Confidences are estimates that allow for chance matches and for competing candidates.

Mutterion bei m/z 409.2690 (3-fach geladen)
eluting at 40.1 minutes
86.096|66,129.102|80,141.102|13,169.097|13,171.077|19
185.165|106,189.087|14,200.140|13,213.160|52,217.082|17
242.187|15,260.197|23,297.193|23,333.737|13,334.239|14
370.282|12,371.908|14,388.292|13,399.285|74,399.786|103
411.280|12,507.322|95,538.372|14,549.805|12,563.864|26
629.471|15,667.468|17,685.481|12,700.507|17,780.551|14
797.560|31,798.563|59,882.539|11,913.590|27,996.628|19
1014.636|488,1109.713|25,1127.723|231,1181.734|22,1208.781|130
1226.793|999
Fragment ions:
260.197  y2+
388.292  y3+
629.471  y5+
700.507  y6+
797.560  y7+
399.285  y7++
507.322  y9++
563.864  y10++
213.160  b2+
242.187  y2-H2O+
370.282  y3-H2O+
185.165  a2+
86.096  imm(L/I)
Hits:
1) VLTDPAKLKKL	99%
Theoretical neutral mass: 1224.7806 Da | Backbone bonds with an ion: 7 of 10 | Protein's organism: Homo sapiens | Measured neutral mass: 1224.785 Da

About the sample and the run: Derived from Homo sapiens. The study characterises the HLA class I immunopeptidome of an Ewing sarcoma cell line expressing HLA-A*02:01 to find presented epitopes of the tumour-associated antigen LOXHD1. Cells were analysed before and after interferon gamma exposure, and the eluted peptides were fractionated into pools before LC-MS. Sample conditions: run type: fraction series; strain: SK-N-MC expressing HLA-A*02:01; material: cells; health: Ewing sarcoma; treatment: untreated; extract: HLA class I peptides (bb7.2 immunoprecipitation); fraction: 8. Measurement was carried out with no protease digestion. Data acquired on Orbitrap Fusion.